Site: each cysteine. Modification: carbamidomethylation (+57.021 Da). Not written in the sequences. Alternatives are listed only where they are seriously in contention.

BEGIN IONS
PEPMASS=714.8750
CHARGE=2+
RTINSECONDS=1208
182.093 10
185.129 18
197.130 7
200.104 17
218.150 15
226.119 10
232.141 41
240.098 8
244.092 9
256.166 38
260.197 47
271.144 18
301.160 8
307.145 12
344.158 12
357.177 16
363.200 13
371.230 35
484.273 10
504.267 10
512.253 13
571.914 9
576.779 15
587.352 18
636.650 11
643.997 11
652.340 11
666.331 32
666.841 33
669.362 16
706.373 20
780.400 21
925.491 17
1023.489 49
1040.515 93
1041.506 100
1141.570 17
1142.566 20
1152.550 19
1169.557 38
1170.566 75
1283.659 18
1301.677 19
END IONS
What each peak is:
  182.093 b2-H2O
  185.129 int AL
  200.104 b2
  244.092 int QD
  256.166 int AAL
  260.197 y2
  271.144 b3
  371.230 y3-H2O
  504.267 y4
  512.253 b9-NH3^2+
  652.340 b6-NH3
  669.362 b6
  706.373 parent-NH3^2+
  780.400 b7-NH3
  925.491 b8
  1023.489 b9-NH3
  1040.515 b9
  1141.570 a10
  1142.566 a10 M+1
  1169.557 b10
  1283.659 y11-NH3
Plausible peptides: {"QAALREQQDELK": "99%"}
PTMs: none | Formula: C59H101N19O22 | Calculated monoisotopic mass: 1427.7369 Da | Matched intensity: 52% | Backbone bonds with an ion: 6 of 11 | Protein: Cilia- and flagella-associated protein 58 central coiled coil domain-containing protein (LMXM_03_0320, E9AJR6) | Location: 332-343 | Species: Leishmania mexicana | Neutral mass: 1427.735 Da | Order not shown by the fragments: Q1-A2, L4-E6, L11-K12

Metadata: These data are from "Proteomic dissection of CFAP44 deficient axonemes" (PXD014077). This sample is of Leishmania mexicana MHOM/GT/2001/U1103 origin. Promastigotes extracted with 1% octylglucoside, then 1M NaCl; flagellar skeletons purified by sucrose gradient centrifugation; FASP tryptic digestion; LC-MS/MS on Q Exactive; label-free quantitation (SINQ). Experimental condition: strain: MHOM/GT/2001/U1103 Cas9 T7; material: flagellar skeletons (axonemes) of promastigotes; genotype: parental (Cas9 T7); extract: detergent- and salt-insoluble flagellar skeleton fraction. The digestion used trypsin. The fragmentation method was HCD, and the measurements were made on Q Exactive.